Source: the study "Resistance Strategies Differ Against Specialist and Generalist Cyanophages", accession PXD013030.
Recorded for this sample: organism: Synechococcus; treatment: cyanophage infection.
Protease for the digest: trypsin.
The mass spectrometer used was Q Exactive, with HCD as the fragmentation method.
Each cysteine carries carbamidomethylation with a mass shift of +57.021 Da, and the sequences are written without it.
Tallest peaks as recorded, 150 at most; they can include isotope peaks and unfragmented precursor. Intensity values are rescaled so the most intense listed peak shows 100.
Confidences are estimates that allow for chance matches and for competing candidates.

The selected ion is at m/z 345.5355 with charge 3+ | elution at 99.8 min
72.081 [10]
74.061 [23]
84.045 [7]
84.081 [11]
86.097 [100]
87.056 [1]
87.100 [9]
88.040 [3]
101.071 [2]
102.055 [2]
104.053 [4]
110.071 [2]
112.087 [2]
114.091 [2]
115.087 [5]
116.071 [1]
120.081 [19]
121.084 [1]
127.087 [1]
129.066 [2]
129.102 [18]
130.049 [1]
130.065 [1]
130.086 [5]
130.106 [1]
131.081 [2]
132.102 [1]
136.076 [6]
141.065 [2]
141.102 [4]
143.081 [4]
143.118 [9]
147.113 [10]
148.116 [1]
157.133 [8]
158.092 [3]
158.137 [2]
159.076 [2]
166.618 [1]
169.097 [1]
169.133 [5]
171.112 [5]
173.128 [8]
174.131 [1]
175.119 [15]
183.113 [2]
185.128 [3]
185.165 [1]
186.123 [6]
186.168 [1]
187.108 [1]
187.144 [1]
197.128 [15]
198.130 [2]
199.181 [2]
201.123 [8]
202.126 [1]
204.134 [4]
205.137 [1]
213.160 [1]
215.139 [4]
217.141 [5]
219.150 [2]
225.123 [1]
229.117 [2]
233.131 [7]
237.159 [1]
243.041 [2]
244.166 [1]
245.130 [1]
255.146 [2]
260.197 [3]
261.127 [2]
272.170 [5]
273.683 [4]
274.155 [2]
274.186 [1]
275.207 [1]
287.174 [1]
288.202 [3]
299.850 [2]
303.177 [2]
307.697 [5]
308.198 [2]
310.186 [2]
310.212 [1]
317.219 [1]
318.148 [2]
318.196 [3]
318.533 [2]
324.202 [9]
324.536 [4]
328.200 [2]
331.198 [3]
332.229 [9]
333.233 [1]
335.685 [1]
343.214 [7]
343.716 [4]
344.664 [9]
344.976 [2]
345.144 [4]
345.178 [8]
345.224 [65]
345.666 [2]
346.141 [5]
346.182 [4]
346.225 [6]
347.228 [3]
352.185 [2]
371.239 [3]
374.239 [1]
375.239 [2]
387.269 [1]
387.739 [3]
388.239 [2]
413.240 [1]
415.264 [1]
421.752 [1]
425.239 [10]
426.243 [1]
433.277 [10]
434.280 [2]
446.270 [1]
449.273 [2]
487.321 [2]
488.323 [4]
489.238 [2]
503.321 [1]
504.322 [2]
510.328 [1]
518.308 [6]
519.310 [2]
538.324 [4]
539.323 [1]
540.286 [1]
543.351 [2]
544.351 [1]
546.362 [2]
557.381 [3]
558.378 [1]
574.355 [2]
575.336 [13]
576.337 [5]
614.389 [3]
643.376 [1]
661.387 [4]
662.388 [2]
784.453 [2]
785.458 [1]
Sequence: M(ox)LLDLTGKK
Match confidence: 95%
PTMs: oxidation on M1 | Monoisotopic mass: 1033.5842 Da | Explained intensity: 42% | Bond coverage: 7 of 8 | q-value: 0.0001 | Neutral mass: 1033.585 Da | Order not shown by the fragments: M1-L2
Assignments: 147.113 y1 +K, 74.061 y1++, 275.207 y2 +K, 332.229 y3 +G, 166.618 y3++, 433.277 y4 +T, 217.141 y4++, 546.362 y5 +L, 273.683 y5++, 661.387 y6 +D, 331.198 y6++, 387.739 y7++ +L, 261.127 b2 +M(ox)L, 489.238 b4 +LD, 129.102 y1-H2O, 130.086 y1-NH3, 415.264 y4-H2O, 643.376 y6-H2O, 197.128 b2-CH4SO, 310.212 b3-CH4SO, 425.239 b4-CH4SO, 538.324 b5-CH4SO, 233.131 a2, 324.202 p-CH4SO+++, 84.081 imm K-NH3, 86.097 imm L/I, 88.040 imm D, 104.053 imm M, 87.100 imm L/I iso1, 148.116 y1 iso1, 198.130 b2-CH4SO iso1, 274.186 y5++ iso1, 324.536 p-CH4SO+++ iso1, 333.233 y3 iso1, 388.239 y7++ iso1, 426.243 b4-CH4SO iso1, 434.280 y4 iso1, 539.323 b5-CH4SO iso1, 662.388 y6 iso1